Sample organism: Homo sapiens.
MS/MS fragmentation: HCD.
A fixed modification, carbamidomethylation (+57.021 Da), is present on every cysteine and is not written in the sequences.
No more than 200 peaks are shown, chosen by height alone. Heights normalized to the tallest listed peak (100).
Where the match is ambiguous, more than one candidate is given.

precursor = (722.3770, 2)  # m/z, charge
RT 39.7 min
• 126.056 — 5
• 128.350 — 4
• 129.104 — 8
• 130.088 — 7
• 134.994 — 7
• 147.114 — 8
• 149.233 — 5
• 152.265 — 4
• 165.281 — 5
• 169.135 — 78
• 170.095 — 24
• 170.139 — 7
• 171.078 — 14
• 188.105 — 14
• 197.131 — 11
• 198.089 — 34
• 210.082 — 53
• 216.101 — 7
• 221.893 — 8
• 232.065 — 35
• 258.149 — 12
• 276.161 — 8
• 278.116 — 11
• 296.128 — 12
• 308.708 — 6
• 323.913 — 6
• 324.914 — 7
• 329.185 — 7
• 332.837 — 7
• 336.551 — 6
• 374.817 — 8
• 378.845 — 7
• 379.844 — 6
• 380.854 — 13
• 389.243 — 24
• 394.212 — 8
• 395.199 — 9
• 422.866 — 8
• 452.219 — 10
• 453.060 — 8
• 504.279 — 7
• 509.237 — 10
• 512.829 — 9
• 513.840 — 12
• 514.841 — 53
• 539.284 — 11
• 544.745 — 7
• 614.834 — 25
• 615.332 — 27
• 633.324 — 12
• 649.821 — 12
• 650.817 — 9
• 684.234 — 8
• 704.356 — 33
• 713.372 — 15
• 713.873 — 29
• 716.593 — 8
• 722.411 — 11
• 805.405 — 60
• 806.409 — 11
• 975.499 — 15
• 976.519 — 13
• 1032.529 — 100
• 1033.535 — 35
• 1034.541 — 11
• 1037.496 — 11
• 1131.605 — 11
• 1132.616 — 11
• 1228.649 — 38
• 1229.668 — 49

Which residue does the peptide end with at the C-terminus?
Lysine, symbol K.

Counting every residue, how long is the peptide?
The peptide is 14 residues long.

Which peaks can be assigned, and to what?
  129.104 y1-18
  130.088 y1-17
  147.114 y1
  169.135 int(PV-28)
  170.139 int(PV-28)+i
  188.105 a2
  197.131 int(PV)
  198.089 b2-18
  216.101 b2
  258.149 y2-18
  276.161 y2
  296.128 b3-17
  329.185 int(GGLT)
  389.243 y3
  394.212 b4-18
  395.199 b4-17
  452.219 b5-17
  504.279 y4
  509.237 b6-17
  614.834 y12^2
  615.332 y12^2+i
  633.324 y5
  649.821 y13-17^2
  704.356 y6
  713.372 p-18^2
  713.873 p-17^2
  805.405 y7
  806.409 y7+i
  975.499 y9
  1032.529 y10
  1033.535 y10+i
  1034.541 y10+2i
  1037.496 b11-18
  1131.605 y11
  1132.616 y11+i
  1228.649 y12

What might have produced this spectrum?
QSPVGGLTAEDIEK
Reliability: 99%

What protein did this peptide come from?
Atypical kinase COQ8A, mitochondrial (COQ8A, Q8NI60), residues 167 to 180.

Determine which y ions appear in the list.
y1, y2, y3, y4, y5, y6, y7, y9, y10, y11 and y12.

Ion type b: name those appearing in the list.
b2.

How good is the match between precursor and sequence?
The m/z calculates to 722.3699, so the error is +9.8 ppm.